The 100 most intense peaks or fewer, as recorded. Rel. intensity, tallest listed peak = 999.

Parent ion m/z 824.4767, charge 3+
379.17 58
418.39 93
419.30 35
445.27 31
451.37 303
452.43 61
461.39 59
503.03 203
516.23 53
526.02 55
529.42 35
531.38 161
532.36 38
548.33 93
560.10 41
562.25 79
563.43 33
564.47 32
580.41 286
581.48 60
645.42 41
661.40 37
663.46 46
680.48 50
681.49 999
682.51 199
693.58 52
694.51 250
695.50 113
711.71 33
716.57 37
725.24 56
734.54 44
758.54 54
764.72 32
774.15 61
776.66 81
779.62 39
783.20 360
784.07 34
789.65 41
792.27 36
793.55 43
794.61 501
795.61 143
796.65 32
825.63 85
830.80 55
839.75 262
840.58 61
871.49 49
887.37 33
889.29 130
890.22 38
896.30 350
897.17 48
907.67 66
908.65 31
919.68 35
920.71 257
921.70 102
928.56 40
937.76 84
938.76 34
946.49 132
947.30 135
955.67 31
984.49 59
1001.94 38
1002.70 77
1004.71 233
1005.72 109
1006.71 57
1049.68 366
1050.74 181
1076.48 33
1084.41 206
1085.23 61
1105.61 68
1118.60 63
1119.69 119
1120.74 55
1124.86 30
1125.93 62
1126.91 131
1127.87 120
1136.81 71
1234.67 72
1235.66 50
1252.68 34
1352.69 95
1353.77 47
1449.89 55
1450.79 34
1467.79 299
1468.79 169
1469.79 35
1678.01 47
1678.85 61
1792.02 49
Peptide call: (itraq8)-LLYLLESTDDPIITEK(itraq8) (confident, 99%)
Chemical formula: C99[13C]14H187N23[15N]2O35; Neutral mass: 2470.408 Da; Order not fixed by the main ion series: none
Explained peaks:
  418.39 b1+
  419.30 b1+ M+1
  451.37 y1+
  452.43 y1+ M+1
  503.03 y6++
  531.38 b2+
  532.36 b2+ M+1
  580.41 y2+
  581.48 y2+ M+1
  663.46 y3-H2O+
  681.49 y3+
  682.51 y3+ M+1
  694.51 b3+
  695.50 b3+ M+1
  734.54 b10++
  776.66 y11++
  779.62 a4+
  783.20 b11++
  789.65 b4-H2O+
  794.61 y4+
  795.61 y4+ M+1
  839.75 b12++
  889.29 y13++
  896.30 b13++
  907.67 y5+
  908.65 y5+ M+1
  920.71 b5+
  921.70 b5+ M+1
  937.76 b14-H2O++
  946.49 b14++
  1004.71 y6+
  1005.72 y6+ M+1
  1049.68 b6+
  1050.74 b6+ M+1
  1119.69 y7+
  1120.74 y7+ M+1
  1136.81 b7+
  1234.67 y8+
  1235.66 y8+ M+1
  1352.69 b9+
  1353.77 b9+ M+1
  1467.79 b10+
  1468.79 b10+ M+1
  1678.01 b12+

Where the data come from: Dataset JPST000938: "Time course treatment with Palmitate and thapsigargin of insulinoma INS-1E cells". Derived from Rattus rattus. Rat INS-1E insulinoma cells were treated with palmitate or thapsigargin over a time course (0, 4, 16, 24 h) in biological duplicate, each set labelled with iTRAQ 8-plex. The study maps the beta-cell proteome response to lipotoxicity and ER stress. Recorded for this sample: material: INS-1E insulinoma cells; strain: INS-1E. Digestion protease: trypsin. Fragmentation was carried out by CID, with LTQ Orbitrap Velos as the instrument. MS2 resolution: low (0.5 m/z tolerance).